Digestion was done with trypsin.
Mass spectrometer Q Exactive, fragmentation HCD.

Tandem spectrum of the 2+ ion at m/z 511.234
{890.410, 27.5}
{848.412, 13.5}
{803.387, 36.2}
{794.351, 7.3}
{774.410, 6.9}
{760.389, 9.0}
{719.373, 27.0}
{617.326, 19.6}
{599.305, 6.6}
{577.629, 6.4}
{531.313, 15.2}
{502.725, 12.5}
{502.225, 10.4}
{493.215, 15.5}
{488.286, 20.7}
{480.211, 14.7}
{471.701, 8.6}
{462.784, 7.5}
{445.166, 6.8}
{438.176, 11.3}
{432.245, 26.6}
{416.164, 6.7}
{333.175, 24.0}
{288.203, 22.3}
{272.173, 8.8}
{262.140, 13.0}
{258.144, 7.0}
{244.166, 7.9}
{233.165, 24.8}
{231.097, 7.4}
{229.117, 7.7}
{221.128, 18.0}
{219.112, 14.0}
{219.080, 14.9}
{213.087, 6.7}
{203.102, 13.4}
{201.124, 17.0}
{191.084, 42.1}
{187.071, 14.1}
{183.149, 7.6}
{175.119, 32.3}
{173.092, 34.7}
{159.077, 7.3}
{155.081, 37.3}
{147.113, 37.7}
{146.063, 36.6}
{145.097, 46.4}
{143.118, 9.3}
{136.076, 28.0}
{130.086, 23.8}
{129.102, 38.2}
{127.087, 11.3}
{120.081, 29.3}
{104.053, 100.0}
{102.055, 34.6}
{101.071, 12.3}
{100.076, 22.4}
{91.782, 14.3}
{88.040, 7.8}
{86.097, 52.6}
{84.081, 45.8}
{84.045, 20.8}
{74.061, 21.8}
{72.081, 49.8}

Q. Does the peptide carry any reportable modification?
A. No, nothing to report.

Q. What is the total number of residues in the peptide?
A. The peptide has 9 residues.

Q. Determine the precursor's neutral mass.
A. By the relation M = (m/z − 1.00728) × 2, M is 1020.453 Da.

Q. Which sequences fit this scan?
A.
* MSGEEAEIR - high, 99%

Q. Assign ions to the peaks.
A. immonium E-H2O at 84.045 | immonium L/I at 86.097 | immonium E at 102.055 | immonium M at 104.053 | y1 at 175.119 | a2 at 191.084 | b2 at 219.080 | y2 at 288.203 | y4 at 488.286 | precursor-H2O++ at 502.225 | precursor-NH3++ at 502.725 | y5 at 617.326 | y7 at 803.387
Probably mixed in: ATEGMVVADK/2 at m/z 510.76, with y1 at 147.113 | b2 at 173.092 | y2 at 262.140 | y3 at 333.175 | y4 at 432.245 | y5 at 531.313 | y7 at 719.373